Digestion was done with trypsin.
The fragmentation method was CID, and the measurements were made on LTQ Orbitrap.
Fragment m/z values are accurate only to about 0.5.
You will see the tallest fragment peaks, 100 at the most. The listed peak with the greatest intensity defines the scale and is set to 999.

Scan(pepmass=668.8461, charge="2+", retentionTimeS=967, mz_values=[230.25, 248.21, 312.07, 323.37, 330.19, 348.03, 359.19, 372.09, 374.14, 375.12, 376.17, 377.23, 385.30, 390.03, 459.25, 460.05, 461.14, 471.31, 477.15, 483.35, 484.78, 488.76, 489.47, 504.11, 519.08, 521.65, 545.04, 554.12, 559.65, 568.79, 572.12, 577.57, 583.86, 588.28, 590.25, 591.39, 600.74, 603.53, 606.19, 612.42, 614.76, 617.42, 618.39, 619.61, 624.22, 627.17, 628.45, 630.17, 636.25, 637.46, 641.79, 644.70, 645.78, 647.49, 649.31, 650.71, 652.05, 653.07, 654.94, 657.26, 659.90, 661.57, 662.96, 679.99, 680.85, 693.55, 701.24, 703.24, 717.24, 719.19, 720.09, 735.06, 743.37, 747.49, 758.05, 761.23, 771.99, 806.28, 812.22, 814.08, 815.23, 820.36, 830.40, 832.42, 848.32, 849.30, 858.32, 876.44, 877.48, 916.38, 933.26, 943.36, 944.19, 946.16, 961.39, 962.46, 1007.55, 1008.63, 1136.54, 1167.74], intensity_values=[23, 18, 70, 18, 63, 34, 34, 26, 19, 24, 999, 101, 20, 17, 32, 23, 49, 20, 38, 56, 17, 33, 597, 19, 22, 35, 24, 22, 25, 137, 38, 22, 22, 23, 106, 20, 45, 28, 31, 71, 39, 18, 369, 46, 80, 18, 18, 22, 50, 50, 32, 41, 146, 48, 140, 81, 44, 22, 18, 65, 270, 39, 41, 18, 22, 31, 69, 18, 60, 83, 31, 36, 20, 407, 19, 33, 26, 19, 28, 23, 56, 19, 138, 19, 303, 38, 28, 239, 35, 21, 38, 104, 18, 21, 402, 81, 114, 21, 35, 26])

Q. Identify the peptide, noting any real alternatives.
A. (+42.01)-M(+15.99)AEVEETLK(+229.16)
Conf.: almost certain
Other candidates: none in contention

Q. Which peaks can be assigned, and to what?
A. y1-NH3 (359.19); b3-H2O (372.09); y1 (376.17); y1 13C (377.23); y2 (489.47); y3 (590.25); y3 13C (591.39); b5 (618.39); precursor-H2O 2+ (659.90); y4 or a6 (719.19); b6 (747.49); b7-H2O or y5-H2O (830.40); b7 or y5 (848.32); b8-H2O (943.36); b8-H2O 13C (944.19); b8 (961.39); b8 13C (962.46)